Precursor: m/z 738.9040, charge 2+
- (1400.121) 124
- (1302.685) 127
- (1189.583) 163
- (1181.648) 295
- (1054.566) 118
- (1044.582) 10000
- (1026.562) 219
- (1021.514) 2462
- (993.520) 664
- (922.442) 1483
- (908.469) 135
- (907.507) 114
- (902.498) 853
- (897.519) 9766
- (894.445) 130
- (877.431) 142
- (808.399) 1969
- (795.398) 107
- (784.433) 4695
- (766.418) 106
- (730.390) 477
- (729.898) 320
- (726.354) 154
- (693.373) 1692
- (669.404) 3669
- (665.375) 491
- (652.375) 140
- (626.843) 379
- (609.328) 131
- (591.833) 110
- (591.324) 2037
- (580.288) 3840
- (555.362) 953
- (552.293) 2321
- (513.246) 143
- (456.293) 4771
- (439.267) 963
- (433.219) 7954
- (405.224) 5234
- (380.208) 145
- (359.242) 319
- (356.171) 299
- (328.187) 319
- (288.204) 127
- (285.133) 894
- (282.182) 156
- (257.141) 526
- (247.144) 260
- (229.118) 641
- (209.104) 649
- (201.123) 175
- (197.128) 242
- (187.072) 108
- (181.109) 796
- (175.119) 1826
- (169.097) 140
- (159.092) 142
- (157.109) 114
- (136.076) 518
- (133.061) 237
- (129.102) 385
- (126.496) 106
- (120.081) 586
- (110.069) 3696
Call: [Glu->pyro-Glu]-EIAHFLDNVPALR (fair, 70%); else other (speculative, 30%)
Measured neutral mass: 1475.793 Da
Fragment ions: y1 175.119; y2 288.204; y3 359.242; y4 456.293; y5 555.362; y6 669.404; y7 784.433; y8 897.519; y9 1044.582; y10 1181.648; y10^2+ 591.324; y11^2+ 626.843; b4 433.219; b5 580.288; b6 693.373; b7 808.399; b8 922.442; b9 1021.514; b12 1302.685; y1-18 157.109; y4-17 439.267; y6-17 652.375; y7-18 766.418; a2 197.128; a4 405.224; a5 552.293; a6 665.375; a8 894.445; a9 993.520; parent-18^2+ 729.898; parent-17^2+ 730.390; internal PA 169.097; internal AH-28 181.109; internal LD-28 201.123; internal AH 209.104; internal LD 229.118; internal HF-28 257.141; internal PAL 282.182; internal HF 285.133; internal AHF 356.171; internal HFLD 513.246; imm(F) 120.081

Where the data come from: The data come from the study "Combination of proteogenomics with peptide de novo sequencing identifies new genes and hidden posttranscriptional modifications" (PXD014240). In terms of species, the sample is from Sordaria macrospora. Mycelium ground in liquid nitrogen, buffer extraction, ethanol precipitation, trypsin or GluC digestion; fractionated peptides on Ultimate 3000 nanoLC with Q Exactive HF, or unfractionated on Orbitrap Fusion Lumos for label-free quantification and PRM; PEAKS searches. Sample details: strain: R19027 (wild type); genotype: wild type; genome: PRJNA391581; material: mycelium; time: 7 days; medium: BMM liquid medium; method: trypsin digestion, pH 8. Protease for the digest: trypsin.